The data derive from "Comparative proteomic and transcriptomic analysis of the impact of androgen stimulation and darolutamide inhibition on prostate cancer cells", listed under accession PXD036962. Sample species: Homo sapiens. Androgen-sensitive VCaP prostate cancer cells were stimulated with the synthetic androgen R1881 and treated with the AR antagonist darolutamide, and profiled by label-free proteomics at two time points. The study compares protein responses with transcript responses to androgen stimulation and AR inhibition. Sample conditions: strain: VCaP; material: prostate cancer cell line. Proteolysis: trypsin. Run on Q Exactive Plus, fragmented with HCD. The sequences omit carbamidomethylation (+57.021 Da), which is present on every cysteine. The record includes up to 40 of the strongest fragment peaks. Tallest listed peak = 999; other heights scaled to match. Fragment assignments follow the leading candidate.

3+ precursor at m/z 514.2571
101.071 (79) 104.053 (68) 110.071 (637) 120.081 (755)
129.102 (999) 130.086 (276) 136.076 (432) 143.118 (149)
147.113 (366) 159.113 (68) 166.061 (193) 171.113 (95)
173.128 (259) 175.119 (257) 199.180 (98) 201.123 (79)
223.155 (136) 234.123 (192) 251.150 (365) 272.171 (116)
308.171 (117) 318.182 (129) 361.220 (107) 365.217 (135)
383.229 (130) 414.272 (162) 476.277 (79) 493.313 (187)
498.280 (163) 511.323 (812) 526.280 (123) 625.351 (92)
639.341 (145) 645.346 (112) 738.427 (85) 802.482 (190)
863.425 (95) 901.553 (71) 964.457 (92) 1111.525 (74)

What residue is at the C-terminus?
Arginine, R.

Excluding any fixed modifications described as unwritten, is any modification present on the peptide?
Nope.

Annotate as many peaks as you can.
175.119 = y_1 +R, 361.220 = y_3 +SV, 498.280 = y_4 +H, 645.346 = y_5 +F, 863.425 = y_7 +SM, 964.457 = y_8 +T, 1111.525 = y_9 +F, 104.053 = immonium M, 110.071 = immonium H, 120.081 = immonium F

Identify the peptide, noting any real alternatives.
- KDSVFTSMFHSVR, firm, 99%

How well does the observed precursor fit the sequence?
That is an error of -0.6 ppm, since the calculated m/z is 514.2574.

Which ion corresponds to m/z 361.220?
m/z 361.220, ion y_3, the last 3 residues (SVR), charge 1+.